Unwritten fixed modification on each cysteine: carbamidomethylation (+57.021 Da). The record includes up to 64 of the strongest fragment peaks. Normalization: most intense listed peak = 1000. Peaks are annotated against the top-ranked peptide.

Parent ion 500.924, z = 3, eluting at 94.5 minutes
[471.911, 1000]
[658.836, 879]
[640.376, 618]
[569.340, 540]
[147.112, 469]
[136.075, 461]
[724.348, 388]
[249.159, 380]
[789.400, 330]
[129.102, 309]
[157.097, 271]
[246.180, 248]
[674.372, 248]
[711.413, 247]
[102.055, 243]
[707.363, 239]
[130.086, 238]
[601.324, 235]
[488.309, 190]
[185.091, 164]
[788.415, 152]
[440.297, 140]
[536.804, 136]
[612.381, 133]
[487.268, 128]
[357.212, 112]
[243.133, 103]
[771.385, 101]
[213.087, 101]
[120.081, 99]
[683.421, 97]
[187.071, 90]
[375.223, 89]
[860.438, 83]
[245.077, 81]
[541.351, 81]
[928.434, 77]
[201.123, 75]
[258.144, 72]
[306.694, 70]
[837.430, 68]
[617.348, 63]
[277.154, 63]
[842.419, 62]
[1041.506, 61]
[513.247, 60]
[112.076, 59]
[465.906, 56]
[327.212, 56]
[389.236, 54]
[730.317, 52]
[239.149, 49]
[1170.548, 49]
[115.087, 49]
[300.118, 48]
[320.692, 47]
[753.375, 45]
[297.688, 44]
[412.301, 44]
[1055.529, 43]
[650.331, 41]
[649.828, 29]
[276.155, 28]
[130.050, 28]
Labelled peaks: {"y(1)": 147.112, "y(2)": 276.155, "y(3)": 389.236, "y(7)": 860.438, "y(8)^2": 487.268, "y(9)^2": 536.804, "y(10)^2": 601.324, "y(11)^2": 658.836, "y(12)^2": 707.363, "y(12)^3": 471.911, "b(2)": 185.091, "b(3)": 300.118, "y(1)-H2O": 129.102, "y(1)-NH3": 130.086, "y(2)-H2O": 258.144, "y(11)-H2O^2": 649.828, "a(2)": 157.097, "immonium E": 102.055, "y(11)-H2O^2 isotope": 650.331}
Best candidate: SPDEVLREGELEK
Est. probability: 0.99
Source protein: Pleckstrin homology-like domain family A member 2 (PHLDA2, Q53GA4); Taxon: Homo sapiens; Measured neutral mass: 1499.750 Da

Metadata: Sample organism: Homo sapiens. Digested with trypsin. Spectra were acquired by HCD fragmentation.